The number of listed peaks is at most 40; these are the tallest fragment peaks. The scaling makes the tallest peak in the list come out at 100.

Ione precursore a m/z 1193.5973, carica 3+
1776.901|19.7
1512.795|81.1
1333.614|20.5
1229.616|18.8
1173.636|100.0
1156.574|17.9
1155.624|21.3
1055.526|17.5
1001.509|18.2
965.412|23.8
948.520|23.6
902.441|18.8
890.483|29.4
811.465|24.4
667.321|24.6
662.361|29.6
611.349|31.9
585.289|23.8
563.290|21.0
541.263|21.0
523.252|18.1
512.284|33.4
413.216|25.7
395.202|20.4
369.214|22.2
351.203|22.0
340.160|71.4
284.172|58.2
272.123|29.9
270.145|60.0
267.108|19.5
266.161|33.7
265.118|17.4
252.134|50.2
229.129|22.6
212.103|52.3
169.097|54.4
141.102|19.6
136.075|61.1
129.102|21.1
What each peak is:
| m/z | ion |
|---|---|
| 284.17 | y2 +HK |
| 413.22 | y3 +E |
| 512.28 | y4 +V |
| 611.35 | y5 +V |
| 811.47 | y7 +TV |
| 948.52 | y8 +H |
| 1173.64 | y11 +PGA |
| 1512.80 | y14 +PNQ |
| 1776.90 | y16 +YT |
| 272.12 | b3 +GDV |
| 541.26 | b6 +PAT |
| 129.10 | y1-H2O |
| 266.16 | y2-H2O |
| 395.20 | y3-H2O |
| 1155.62 | y11-H2O |
| 523.25 | b6-H2O |
| 141.10 | int PA-CO |
| 169.10 | int PA |
| 212.10 | int PN |
| 252.13 | int PAT-H2O |
| 265.12 | int YT |
| 267.11 | int EH |
| 270.15 | int PAT |
| 340.16 | int PNQ |
| 369.21 | int VPAT |
| 563.29 | int PGAHTV |
| 585.29 | int PATVTD |
| 136.08 | Y immonium |
Best match: GDVPATVTDKGDGLYDVVYTPNQPGAHTVVVEHK
Match confidence: 90%
Lower-ranked matches: none close
Formula: C158H244N42O53
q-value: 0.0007

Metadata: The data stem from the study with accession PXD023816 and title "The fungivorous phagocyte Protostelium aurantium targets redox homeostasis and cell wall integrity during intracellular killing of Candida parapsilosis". Species listed for the study: Lodderomyces parapsilosis and Planoprotostelium fungivorum. Digestion enzyme: trypsin. What were the spectra measured on? Q Exactive HF.